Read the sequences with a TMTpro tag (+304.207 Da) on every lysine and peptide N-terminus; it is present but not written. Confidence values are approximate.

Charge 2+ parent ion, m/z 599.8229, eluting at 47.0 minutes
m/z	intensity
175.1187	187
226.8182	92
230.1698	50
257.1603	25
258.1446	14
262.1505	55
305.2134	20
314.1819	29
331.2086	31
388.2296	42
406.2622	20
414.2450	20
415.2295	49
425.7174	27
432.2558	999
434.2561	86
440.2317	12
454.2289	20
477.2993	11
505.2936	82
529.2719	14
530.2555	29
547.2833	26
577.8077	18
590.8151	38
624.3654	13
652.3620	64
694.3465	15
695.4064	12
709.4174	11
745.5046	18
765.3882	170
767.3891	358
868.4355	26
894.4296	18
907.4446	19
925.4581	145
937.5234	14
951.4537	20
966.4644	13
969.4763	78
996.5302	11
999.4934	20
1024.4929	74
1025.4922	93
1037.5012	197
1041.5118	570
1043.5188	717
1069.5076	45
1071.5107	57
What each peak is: 175.12 is y_1 | 331.21 is y_3 | 432.26 is y_4 | 547.28 is y_5 | 694.35 is y_6 | 765.39 is y_7 | 434.26 is b_1 | 505.29 is b_2 | 652.36 is b_3 | 767.39 is b_4 | 868.44 is b_5 | 925.46 is b_6 | 257.16 is y_2-NH3 | 314.18 is y_3-NH3 | 414.25 is y_4-H2O | 415.23 is y_4-NH3 | 529.27 is y_5-H2O | 530.26 is y_5-NH3 | 907.44 is b_6-H2O | 406.26 is a_1 | 477.30 is a_2 | 624.37 is a_3 | 590.82 is precursor-H2O++ | 258.14 is internal-TGV | 305.21 is cleaved tag
Proposed sequence: EAFDTGVR
Confidence in the match: 99%
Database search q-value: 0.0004; Neutral mass: 1197.631 Da; Order not fixed by the main ion series: none

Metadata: Peptides were produced with trypsin as the protease. Recorded on Orbitrap Fusion Lumos.